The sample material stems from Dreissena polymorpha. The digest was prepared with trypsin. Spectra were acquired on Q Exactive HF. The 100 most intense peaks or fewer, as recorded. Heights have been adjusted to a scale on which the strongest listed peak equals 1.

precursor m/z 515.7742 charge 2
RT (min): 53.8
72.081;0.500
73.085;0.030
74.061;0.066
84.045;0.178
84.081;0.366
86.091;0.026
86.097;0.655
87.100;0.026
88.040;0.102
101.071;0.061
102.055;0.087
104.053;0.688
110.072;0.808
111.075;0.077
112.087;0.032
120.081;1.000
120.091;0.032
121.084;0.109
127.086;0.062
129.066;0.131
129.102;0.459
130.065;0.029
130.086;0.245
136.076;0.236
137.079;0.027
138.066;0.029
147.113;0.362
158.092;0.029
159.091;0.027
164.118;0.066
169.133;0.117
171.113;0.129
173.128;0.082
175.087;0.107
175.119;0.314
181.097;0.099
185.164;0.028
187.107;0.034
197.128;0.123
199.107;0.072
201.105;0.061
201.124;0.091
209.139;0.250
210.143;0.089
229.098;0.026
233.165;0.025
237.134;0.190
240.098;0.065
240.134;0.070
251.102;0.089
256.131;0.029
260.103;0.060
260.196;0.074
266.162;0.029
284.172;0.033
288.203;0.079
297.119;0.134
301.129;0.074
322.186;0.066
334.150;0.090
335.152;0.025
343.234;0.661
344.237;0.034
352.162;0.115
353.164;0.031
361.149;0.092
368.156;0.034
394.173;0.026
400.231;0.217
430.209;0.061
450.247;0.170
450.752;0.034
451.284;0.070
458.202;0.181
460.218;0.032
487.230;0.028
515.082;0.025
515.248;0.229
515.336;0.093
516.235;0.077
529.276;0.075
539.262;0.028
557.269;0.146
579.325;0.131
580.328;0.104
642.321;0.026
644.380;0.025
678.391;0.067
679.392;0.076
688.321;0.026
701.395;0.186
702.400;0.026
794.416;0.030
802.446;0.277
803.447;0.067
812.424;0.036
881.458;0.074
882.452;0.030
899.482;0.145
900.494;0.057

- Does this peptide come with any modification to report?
  Yes, it bears oxidation on W5.

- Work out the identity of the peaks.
  y1 = 147.113; y3 = 343.234; y5 = 644.380; y6 = 701.395; y7 = 802.446; y8 = 899.482; y8 2+ = 450.247; b2 = 229.098; b6 = 688.321; y1-H2O = 129.102; y1-NH3 = 130.086; a2 = 201.105; internal-PTG = 256.131; internal-TGW[Oxidation] = 361.149; internal-PTGW[Oxidation] = 458.202; internal-TGW[Oxidation]V = 460.218; internal-PTGW[Oxidation]V = 557.269; imm V = 72.081; imm T = 74.061; imm K-NH3 = 84.081; imm M = 104.053; imm W = 159.091; imm V iso1 = 73.085; y3 iso1 = 344.237; y8 2+ iso1 = 450.752; y6 iso1 = 702.400; y7 iso1 = 803.447; y8 iso1 = 900.494

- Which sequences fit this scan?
  - MPTGW[Oxidation]VPVK, 90%